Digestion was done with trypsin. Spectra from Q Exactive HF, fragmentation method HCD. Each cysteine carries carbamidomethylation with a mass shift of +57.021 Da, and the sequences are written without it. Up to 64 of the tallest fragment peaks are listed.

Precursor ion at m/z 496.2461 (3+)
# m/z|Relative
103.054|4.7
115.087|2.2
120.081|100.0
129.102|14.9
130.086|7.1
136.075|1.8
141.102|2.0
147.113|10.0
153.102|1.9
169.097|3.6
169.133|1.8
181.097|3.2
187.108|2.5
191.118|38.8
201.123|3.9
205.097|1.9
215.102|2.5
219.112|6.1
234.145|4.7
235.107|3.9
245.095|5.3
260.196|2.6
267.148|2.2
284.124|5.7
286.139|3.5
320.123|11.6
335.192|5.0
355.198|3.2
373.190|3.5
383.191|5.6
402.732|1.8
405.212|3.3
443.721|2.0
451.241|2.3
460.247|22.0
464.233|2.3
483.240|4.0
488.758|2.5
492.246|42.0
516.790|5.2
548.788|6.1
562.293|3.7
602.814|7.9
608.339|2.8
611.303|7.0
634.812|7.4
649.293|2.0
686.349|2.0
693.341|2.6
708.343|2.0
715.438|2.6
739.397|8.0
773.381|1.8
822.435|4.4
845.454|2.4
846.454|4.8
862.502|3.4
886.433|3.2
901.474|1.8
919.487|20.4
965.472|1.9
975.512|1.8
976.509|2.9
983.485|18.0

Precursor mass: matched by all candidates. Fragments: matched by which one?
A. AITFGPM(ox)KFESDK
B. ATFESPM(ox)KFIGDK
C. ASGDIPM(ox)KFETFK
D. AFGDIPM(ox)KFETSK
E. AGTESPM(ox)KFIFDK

D

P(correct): 0.99
Peak annotations: immonium F (120.08), y1-H2O (129.10), y1-NH3 (130.09), y1 (147.11), a2 (191.12), internal FG (205.10), b2 (219.11), y2 (234.15), internal PM(ox) (245.10), internal GDI (286.14), internal FGD (320.12), y3 (335.19), internal PM(ox)K (373.19), internal GDIP (383.19), internal KFE (405.21), y7++ (443.72), y8-CH4SO++ (460.25), y4 (464.23), y8-H2O++ (483.24), y8++ (492.25), y9-CH4SO++ (516.79), y9++ (548.79), y11-CH4SO++ (602.81), y5 (611.30), y11++ (634.81), y12++ (708.34), y6 (739.40), y7-CH4SO (822.44), y7 (886.43), y8-CH4SO (919.49), y8-H2O (965.47), y8 (983.49)